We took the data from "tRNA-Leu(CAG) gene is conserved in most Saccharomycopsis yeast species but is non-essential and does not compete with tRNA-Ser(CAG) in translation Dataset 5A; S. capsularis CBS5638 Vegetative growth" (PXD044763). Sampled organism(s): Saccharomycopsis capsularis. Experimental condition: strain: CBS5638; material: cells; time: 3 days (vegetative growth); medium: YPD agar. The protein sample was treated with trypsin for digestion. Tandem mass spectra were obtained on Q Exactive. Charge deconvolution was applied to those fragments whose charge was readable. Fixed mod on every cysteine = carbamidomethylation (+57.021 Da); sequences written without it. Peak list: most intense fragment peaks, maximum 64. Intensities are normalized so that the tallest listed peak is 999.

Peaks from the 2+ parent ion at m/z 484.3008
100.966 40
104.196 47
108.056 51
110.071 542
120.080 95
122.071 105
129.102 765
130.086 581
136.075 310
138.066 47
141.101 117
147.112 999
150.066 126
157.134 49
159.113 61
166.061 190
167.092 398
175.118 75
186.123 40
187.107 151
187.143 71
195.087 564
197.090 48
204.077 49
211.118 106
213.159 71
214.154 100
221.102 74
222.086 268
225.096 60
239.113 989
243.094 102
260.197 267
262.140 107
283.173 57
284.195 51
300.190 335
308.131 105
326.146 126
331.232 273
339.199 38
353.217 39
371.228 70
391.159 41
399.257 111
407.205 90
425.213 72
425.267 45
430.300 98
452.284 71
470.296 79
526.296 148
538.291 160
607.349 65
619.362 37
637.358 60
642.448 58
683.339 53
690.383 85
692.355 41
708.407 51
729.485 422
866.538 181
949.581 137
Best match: (+26)-NNAVLVALK (90%)
Monoisotopic mass: 966.5862 Da; Explained intensity: 36%; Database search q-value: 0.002; Observed mass: 966.587 Da; Residues whose order the peaks leave open: N1-A3
Marked peaks:
147.112  y1
260.197  y2
331.232  y3
430.300  y4
642.448  y6
326.146  b3
425.213  b4
538.291  b5
637.358  b6
708.407  b7
129.102  y1-H2O
130.086  y1-NH3
308.131  b3-H2O
407.205  b4-H2O
619.362  b6-H2O
690.383  b7-H2O
284.195  AVL internal